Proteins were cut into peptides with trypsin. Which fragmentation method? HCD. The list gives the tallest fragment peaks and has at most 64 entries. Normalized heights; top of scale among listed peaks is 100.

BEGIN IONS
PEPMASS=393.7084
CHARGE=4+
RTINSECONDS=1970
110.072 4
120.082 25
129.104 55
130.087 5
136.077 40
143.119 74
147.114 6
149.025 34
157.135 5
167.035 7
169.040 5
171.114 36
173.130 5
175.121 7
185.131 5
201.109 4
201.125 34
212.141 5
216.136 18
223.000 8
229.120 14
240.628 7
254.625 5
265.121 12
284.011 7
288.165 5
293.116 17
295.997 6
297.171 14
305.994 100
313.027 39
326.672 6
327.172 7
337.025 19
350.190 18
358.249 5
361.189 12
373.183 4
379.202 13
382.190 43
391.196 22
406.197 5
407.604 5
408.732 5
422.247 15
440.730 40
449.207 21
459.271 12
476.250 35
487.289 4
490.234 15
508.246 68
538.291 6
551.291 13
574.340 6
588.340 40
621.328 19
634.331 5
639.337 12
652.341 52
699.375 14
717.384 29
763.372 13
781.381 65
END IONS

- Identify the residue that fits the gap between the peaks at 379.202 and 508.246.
  Gap of 129.044 observed, consistent with residue mass 129.043 for glutamate (E).

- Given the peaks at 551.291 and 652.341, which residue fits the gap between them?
  A residue mass of 101.048, that of threonine (T), matches the observed gap of 101.050.

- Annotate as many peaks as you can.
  {"y1-H2O": 129.10, "y1-NH3": 130.09, "imm Y": 136.08, "internal AV-CO": 143.12, "y1": 147.11, "internal IA-CO": 157.14, "internal AV": 171.11, "internal IA": 185.13, "internal VE-CO": 201.13, "b2": 216.14, "internal VE": 229.12, "b4(2+)": 254.63, "internal YE-CO": 265.12, "internal YE": 293.12, "y5(2+)": 326.67, "y3-CH4SO": 358.25, "b3-H2O": 361.19, "b3": 379.20, "y6-H2O(2+)": 382.19, "y6(2+)": 391.20, "y7-CH4SO(2+)": 408.73, "y3": 422.25, "y7(2+)": 440.73, "y8(2+)": 476.25, "y4-CH4SO": 487.29, "b4-H2O": 490.23, "b4": 508.25, "y4": 551.29, "y5-CH4SO": 588.34, "b5": 621.33, "y5-H2O": 634.33, "y5": 652.34, "y6-CH4SO": 717.38, "y6-H2O": 763.37, "y6": 781.38}

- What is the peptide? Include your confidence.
  #1 SKYEIAVETEM[Oxidation]KK, probability 0.99

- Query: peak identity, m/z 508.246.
  The m/z 508.246 peak is b4, meaning the first 4 residues (SKYE), charge 1+.

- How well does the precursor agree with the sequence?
  Since the calculated m/z is 393.7051, the error works out to +8.4 ppm.

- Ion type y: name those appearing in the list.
  y1, y3, y4, y5, y6, y7 and y8.

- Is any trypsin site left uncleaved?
  Uncut after K2 and K12; total 2.